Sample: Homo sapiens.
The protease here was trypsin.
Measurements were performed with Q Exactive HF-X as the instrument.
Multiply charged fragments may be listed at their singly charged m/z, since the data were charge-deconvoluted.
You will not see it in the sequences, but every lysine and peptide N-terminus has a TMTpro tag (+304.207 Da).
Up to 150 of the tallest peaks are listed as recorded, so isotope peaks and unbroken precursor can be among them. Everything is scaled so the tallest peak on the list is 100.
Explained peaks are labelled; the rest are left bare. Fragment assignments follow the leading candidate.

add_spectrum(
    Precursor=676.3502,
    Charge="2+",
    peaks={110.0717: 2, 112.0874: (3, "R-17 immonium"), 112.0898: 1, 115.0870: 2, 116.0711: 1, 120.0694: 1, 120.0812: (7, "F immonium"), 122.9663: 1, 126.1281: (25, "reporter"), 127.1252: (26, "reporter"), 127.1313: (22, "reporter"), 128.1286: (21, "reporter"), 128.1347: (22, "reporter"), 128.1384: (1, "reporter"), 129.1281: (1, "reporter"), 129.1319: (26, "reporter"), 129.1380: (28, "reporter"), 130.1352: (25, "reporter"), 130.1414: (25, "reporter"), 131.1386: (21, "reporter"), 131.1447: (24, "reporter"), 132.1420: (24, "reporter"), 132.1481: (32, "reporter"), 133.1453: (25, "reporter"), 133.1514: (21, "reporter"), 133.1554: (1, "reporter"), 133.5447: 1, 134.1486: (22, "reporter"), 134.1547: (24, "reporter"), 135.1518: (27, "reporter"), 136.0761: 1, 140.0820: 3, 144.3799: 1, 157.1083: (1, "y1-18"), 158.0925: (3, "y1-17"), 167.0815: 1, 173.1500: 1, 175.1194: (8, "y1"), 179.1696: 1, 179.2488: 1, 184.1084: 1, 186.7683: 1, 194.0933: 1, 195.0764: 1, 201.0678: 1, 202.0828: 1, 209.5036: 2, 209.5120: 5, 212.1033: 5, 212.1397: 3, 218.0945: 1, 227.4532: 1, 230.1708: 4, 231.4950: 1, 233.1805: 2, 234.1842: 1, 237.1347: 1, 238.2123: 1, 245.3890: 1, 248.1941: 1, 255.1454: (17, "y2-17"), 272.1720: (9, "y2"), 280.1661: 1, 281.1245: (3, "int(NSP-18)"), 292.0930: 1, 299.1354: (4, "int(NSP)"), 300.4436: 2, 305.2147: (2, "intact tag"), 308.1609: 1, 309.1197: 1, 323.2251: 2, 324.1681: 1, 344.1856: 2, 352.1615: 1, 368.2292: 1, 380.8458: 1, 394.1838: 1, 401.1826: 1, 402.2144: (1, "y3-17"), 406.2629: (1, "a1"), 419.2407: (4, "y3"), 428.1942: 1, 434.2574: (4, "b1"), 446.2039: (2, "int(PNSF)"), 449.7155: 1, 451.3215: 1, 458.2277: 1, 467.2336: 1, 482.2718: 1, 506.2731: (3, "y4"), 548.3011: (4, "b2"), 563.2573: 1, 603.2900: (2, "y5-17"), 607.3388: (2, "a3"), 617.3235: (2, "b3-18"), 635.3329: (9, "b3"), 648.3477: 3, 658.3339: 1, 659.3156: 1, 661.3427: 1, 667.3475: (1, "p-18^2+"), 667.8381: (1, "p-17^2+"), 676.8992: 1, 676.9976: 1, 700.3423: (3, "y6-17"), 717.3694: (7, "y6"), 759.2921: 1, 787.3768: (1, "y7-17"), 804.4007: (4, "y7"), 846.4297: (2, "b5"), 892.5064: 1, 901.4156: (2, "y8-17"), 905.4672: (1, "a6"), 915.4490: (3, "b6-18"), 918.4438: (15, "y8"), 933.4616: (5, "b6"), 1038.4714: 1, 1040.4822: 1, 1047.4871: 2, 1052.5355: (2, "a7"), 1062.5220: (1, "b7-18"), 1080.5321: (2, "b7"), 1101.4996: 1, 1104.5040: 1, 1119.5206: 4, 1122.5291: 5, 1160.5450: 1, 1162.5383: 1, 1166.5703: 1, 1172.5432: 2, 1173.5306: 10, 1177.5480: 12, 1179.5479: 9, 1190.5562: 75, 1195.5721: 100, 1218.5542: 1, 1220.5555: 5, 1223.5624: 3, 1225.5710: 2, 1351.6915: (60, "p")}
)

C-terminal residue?
Arginine (R)

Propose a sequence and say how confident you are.
ENSPNSFPR
Assignment confidence: confident, 99%

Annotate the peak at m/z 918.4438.
m/z 918.4438 = y8; the last 8 residues (NSPNSFPR), charge 1+.

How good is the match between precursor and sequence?
Since the calculated m/z is 676.3499, the error works out to +0.4 ppm.